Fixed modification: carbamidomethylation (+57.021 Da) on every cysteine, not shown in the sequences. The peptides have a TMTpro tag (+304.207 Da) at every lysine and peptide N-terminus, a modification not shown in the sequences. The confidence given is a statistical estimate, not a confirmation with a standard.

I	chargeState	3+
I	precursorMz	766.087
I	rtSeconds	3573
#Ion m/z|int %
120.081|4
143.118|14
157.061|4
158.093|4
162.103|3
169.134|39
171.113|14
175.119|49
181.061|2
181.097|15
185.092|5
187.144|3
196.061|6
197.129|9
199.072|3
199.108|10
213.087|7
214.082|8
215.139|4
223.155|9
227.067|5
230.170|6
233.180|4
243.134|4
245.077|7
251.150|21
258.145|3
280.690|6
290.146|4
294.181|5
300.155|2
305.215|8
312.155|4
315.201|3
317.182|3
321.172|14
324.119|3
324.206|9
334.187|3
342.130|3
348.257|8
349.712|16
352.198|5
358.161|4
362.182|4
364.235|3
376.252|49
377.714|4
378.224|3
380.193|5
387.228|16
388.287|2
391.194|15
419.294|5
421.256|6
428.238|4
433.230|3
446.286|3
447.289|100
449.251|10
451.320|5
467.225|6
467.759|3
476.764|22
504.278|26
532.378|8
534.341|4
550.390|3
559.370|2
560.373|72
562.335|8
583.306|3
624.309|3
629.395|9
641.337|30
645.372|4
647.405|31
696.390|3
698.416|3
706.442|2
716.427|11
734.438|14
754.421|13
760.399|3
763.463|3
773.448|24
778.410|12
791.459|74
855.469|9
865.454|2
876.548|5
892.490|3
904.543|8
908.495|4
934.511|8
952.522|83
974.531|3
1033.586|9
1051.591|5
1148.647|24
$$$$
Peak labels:
internal-GI-CO 143.12
y1-NH3 158.09
internal-PV-CO 169.13
internal-GI 171.11
y1 175.12
internal-PT-H2O 181.10
internal-DP-CO 185.09
internal-TL-CO 187.14
internal-PV 197.13
internal-PT 199.11
internal-DP 213.09
internal-TL 215.14
internal-LH-CO 223.16
internal-ED-H2O 227.07
internal-IE 243.13
internal-ED 245.08
internal-LH 251.15
internal-SGI 258.15
y2 290.15
internal-PVP 294.18
internal-GIE 300.16
cleaved tag 305.22
internal-DPV 312.16
y5(2+) 321.17
internal-EDP-H2O 324.12
internal-TLH-H2O 334.19
internal-EDP 342.13
a1 348.26
internal-TLH 352.20
internal-IED 358.16
internal-LHL 364.24
b1 376.25
y6(2+) 377.71
y3 391.19
a2 419.29
y7(2+) 428.24
b2 447.29
internal-PTLH 449.25
internal-HLTD 467.23
y8-H2O(2+) 467.76
y8(2+) 476.76
y4 504.28
a3 532.38
b3 560.37
internal-PTLHL 562.34
y5-NH3 624.31
b4-H2O 629.40
y5 641.34
internal-PVPTLH 645.37
b4 647.41
a5 706.44
b5-H2O 716.43
b5 734.44
y6 754.42
a6 763.46
b6-H2O 773.45
b6 791.46
y7 855.47
a7 876.55
b7 904.54
y8-H2O 934.51
y8 952.52
b8 1033.59
y9 1051.59
y10 1148.65
Top hit: AAISSGIEDPVPTLHLTDR, 99%
Modifications: only the fixed ones
Monoisotopic mass: 2295.2395 Da
Intensity explained: 86%
Cleavages seen: 18 of 18
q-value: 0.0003

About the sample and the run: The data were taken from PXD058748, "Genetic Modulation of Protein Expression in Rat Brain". The analysed material came from Rattus norvegicus. Experimental condition: material: whole brain. Proteolytic enzyme: trypsin. Instrument used: Orbitrap Fusion. Fragmentation used: HCD.